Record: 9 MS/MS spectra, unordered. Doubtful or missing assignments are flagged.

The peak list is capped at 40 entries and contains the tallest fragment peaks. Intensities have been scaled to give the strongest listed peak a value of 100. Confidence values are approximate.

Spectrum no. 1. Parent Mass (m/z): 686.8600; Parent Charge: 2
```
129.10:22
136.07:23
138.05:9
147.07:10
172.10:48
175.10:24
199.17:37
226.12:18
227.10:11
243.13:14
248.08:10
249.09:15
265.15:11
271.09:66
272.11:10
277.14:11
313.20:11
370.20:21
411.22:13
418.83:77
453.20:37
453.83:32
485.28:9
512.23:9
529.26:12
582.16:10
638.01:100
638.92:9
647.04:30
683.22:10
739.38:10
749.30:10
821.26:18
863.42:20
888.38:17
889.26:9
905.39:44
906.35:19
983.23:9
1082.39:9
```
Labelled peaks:
175.10	y1 +R
529.26	y4 +PTR
739.38	y6 +PL
453.83	y7^2+ +S(ph)
172.10	b2 +GN
271.09	b3 +V
370.20	b4 +V
313.20	y2-H2O
512.23	y4-NH3
888.38	y7-H2O
905.39	y8-H3PO4
453.20	y8-H3PO4^2+
243.13	a3
638.01	prec-H3PO4^2+
889.26	y7-H2O 13C
Sequences that fit:
* GNVVPS(ph)PLPTRR (prob. 0.98)
Mods: phosphorylation on S6
Monoisotopic mass: 1371.7024 Da
Stretches of unproven order: G1-N2, P7-L8, P9-R11

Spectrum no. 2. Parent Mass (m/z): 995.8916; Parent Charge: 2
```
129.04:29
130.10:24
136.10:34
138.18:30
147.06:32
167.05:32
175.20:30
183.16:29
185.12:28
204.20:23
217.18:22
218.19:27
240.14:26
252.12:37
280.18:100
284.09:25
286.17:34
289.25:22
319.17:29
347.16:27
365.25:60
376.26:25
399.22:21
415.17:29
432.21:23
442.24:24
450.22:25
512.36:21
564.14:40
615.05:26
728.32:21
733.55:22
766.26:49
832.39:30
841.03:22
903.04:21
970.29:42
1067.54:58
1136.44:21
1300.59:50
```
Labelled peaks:
147.06	y1 +K
218.19	y2 +A
289.25	y3 +A
376.26	y4 +S
564.14	y6 +ST
766.26	y8 +SD
970.29	y10 +GF
1067.54	y11 +P
217.18	b2 +ES
129.04	y1-H2O
1136.44	y12-H3PO4
286.17	b3-H3PO4
136.10	imm Y
Sequences that fit:
* ESS(ph)PLYS(ph)PGFSDSTSAAK (prob. 0.90)
* ES(ph)SPLYS(ph)PGFSDSTSAAK (prob. 0.05)
Mods: phosphorylation on S3 and phosphorylation on S7
Monoisotopic mass: 1989.7646 Da
Stretches of unproven order: E1-S2, S3-S7, G9-F10, S11-D12, S13-T14

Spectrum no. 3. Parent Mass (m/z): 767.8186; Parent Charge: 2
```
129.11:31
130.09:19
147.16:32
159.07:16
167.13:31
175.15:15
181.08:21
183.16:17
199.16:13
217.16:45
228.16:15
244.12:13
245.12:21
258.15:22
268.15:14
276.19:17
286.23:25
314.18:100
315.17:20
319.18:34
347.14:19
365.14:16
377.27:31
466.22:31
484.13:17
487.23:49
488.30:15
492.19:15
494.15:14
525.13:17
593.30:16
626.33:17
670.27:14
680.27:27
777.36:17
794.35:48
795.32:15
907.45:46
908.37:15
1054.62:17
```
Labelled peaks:
147.16	y1 +K
276.19	y2 +E
377.27	y3 +T
492.19	y4 +D
593.30	y5 +T
680.27	y6 +S
794.35	y7 +N
907.45	y8 +I
1054.62	y9 +F
217.16	b2 +ES
129.11	y1-H2O
258.15	y2-H2O
777.36	y7-NH3
199.16	b2-H2O
286.23	b3-H3PO4
795.32	y7 13C
908.37	y8 13C
Sequences that fit:
* ESS(ph)PFINSTDTEK (prob. 0.95)
* ES(ph)SPFINSTDTEK (prob. 0.05)
Mods: phosphorylation on S3
Monoisotopic mass: 1533.6236 Da
Stretches of unproven order: E1-S2, S3-P4

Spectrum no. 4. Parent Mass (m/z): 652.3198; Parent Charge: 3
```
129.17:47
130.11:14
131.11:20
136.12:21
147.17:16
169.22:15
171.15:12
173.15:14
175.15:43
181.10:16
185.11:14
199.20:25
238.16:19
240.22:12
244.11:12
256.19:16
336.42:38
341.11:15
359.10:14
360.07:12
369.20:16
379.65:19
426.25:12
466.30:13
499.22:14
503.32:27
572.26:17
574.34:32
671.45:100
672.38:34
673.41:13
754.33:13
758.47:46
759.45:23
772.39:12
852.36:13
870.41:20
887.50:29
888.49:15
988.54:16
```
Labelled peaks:
175.15	y1 +R
503.32	y4 +SLK
574.34	y5 +A
671.45	y6 +P
336.42	y6^2+
758.47	y7 +S
887.50	y8 +E
988.54	y9 +T
572.26	y11^2+ +GP
199.20	b2-NH3
499.22	b5-H3PO4
772.39	b8-H3PO4
852.36	b8-H2O
870.41	b8 or y16^2+
672.38	y6 13C
759.45	y7 13C
888.49	y8 13C
Sequences that fit:
* KSTS(ph)IDTGPTESPASLKR (prob. 0.40)
* KS(ph)TSIDTGPTESPASLKR (prob. 0.30)
* KST(ph)SIDTGPTESPASLKR (prob. 0.15)
* KSTSIDT(ph)GPTESPASLKR (prob. 0.15)

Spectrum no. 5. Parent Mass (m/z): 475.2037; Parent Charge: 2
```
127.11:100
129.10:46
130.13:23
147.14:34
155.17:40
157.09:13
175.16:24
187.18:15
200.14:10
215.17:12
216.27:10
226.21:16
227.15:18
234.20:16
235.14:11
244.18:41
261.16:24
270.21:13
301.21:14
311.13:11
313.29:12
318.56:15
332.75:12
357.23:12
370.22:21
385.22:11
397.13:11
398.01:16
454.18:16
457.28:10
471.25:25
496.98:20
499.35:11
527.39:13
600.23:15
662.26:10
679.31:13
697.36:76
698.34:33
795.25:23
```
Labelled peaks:
147.14	y1 +K
244.18	y2 +P
698.34	y6
795.25	y7 +P
155.17	b2 +GP
129.10	y1-H2O
226.21	y2-H2O
227.15	y2-NH3
313.29	y3-H3PO4
370.22	y4-H3PO4
471.25	y5-H3PO4
600.23	y6-H3PO4
697.36	y7-H3PO4
234.20	b3-H2O
127.11	a2
Sequences that fit:
* GPPETGS(ph)PK (prob. 0.90)
* GPPET(ph)GSPK (prob. 0.10)
Mods: phosphorylation on S7
Monoisotopic mass: 948.3954 Da
Stretches of unproven order: G1-P2, E4-S7

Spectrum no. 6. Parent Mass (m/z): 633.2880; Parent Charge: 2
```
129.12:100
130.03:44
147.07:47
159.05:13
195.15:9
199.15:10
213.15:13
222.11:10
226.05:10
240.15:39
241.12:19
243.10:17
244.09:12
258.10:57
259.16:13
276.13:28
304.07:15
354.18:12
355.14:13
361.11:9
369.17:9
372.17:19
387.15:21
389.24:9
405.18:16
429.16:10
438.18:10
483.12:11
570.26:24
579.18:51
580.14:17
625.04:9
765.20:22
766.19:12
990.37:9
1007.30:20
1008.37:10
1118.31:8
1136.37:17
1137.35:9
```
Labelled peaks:
147.07	y1 +K
1136.37	y8
765.20	b5
990.37	b7 +KP
1118.31	b8 +K
129.12	y1-H2O
258.10	y2-NH3
570.26	b4-H3PO4
354.18	b2-H2O or y3-H2O
355.14	b2-NH3 or y3-NH3
372.17	y3 or b2
766.19	b5 13C
1137.35	y8 13C
Sequences that fit:
* KY(ph)DT(ph)PKPKK with an M+1 precursor (prob. 0.90)
* EKDAGNFDQNK (prob. 0.05)
Mods: phosphorylation on Y2 and phosphorylation on T4
Monoisotopic mass: 1263.5666 Da
Stretches of unproven order: Y2-P5, K6-P7

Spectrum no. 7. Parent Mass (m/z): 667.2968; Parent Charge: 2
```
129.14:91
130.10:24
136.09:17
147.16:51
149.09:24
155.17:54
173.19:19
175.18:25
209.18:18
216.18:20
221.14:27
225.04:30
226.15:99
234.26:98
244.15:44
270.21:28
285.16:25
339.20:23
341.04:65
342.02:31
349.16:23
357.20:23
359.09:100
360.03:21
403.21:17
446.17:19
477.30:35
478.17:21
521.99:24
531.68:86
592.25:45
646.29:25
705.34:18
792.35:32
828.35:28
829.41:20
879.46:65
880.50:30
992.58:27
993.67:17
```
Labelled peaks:
234.26	y2 +SK
349.16	y3 +D
477.30	y4 +K
592.25	y5 +D
705.34	y6 +I
792.35	y7 +S
879.46	y8 +S
992.58	y9 +I
175.18	b2 +SS
129.14	y1-H2O
216.18	y2-H2O
244.15	b3-H3PO4
357.20	b4-H3PO4
147.16	y1 or a2
880.50	y8 13C
993.67	y9 13C
Sequences that fit:
* SSS(ph)ISSIDKDSK (prob. 0.80)
* SS(ph)SISSIDKDSK (prob. 0.10)
* S(ph)SSISSIDKDSK (prob. 0.05)

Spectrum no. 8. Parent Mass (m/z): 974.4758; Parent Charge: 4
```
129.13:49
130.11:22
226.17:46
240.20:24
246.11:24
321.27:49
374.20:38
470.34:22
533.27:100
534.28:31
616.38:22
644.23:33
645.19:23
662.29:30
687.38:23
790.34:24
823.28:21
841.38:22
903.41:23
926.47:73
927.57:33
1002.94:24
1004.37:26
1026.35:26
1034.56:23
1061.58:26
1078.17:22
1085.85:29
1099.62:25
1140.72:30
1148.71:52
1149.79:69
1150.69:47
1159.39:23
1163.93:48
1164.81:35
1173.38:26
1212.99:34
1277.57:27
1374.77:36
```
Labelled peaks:
321.27	y3 +SSK
533.27	y5 +PD
662.29	y6 +E
790.34	y7 +K
903.41	y8 +L
1004.37	y9 +T
1061.58	y10 +G
687.38	y13^2+ +PQS
1099.62	y20^2+
1163.93	y21^2+ +Q
246.11	b2 +MN
374.20	b3 +Q
129.13	y1-H2O
470.34	b4-NH3
926.47	b8-H3PO4
1212.99	b21-H3PO4^2+
841.38	b21^3+ or b22-H3PO4^3+
1148.71	y11 or b20-H3PO4^2+
534.28	y5 13C
927.57	b8-H3PO4 13C
Sequences that fit:
* MNQLLS(ph)RTPALS(ph)PQRPLTTQQPQSGTLKEPDSSK (prob. 0.55)
* MNQLLSRT(ph)PALS(ph)PQRPLTTQQPQSGTLKEPDSSK (prob. 0.10)
* MNQLLS(ph)RT(ph)PALSPQRPLTTQQPQSGTLKEPDSSK (prob. 0.05)

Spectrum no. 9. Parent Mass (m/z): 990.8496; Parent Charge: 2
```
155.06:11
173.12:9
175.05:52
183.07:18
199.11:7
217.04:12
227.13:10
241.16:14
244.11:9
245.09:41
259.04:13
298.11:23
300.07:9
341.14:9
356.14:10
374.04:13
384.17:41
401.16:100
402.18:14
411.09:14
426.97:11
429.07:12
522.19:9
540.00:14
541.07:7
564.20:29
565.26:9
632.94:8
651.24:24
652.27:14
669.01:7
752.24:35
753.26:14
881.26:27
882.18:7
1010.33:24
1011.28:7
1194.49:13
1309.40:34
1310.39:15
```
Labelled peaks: nothing assigned
Sequences that fit: none found

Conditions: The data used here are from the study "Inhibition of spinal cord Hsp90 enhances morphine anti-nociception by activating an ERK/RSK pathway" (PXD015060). Origin (species): Mus musculus. What were the spectra measured on? Orbitrap Fusion Lumos. Expect fragment mass errors of up to 0.5 m/z.